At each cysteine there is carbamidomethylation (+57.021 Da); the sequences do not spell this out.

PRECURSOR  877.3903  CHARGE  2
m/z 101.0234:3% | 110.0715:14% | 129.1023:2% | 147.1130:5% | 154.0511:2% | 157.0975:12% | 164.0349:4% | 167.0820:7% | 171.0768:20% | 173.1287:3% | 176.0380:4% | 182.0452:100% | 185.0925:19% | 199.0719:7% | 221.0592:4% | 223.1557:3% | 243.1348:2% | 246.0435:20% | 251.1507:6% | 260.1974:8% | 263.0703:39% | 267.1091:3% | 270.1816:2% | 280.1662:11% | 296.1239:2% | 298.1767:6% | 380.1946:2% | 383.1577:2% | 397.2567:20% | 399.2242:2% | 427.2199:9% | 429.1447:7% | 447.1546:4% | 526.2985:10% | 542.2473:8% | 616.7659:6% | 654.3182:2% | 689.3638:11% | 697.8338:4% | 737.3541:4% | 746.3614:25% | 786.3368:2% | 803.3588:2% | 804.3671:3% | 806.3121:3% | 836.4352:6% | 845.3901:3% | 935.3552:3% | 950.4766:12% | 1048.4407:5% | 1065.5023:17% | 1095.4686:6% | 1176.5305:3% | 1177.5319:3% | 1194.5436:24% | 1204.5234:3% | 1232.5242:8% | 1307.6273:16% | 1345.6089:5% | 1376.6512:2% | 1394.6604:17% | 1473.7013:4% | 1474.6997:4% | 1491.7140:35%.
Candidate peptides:
1. DM[+15.9949]PSLEDNFYEHLK (prob. 99%)
PTMs: oxidation on M2; Elemental formula: C77H112N18O27S; Monoisotopic mass: 1752.7665 Da; Error: -0.3 ppm; Explained intensity: 66%; Bond coverage: 12 of 13; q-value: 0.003; Organism: Plasmodium falciparum
Annotated peaks:
mz,ion
110.0715,immonium H
129.1023,y1-H2O
147.1130,y1
157.0975,PS-CO internal
167.0820,PS-H2O internal
185.0925,PS internal
199.0719,b2-CH4SO
223.1557,HL-CO internal
243.1348,LE internal
251.1507,HL internal
260.1974,y2
263.0703,b2
267.1091,EH internal
280.1662,PSL-H2O internal
296.1239,b3-CH4SO
298.1767,PSL internal
380.1946,EHL internal
383.1577,b4-CH4SO
397.2567,y3
427.2199,PSLE internal
429.1447,b4-H2O
447.1546,b4
526.2985,y4
542.2473,PSLED internal
654.3182,y10++
689.3638,y5
697.8338,y11++
737.3541,y12-H2O++
746.3614,y12++
836.4352,y6
845.3901,parent-CH4SO++
950.4766,y7
1065.5023,y8
1176.5305,y9-H2O
1177.5319,y9-H2O isotope
1194.5436,y9
1307.6273,y10
1376.6512,y11-H2O
1394.6604,y11
1473.7013,y12-H2O
1474.6997,y12-NH3
1491.7140,y12

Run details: Taxonomy: Plasmodium falciparum 3D7. Sample conditions: material: schizonts (in human erythrocytes); extract: anti-HA immunoprecipitate, SDS-PAGE gel band; fraction: gel band J. The digestion used trypsin. Spectra were acquired by HCD fragmentation; the instrument was Orbitrap Fusion Lumos.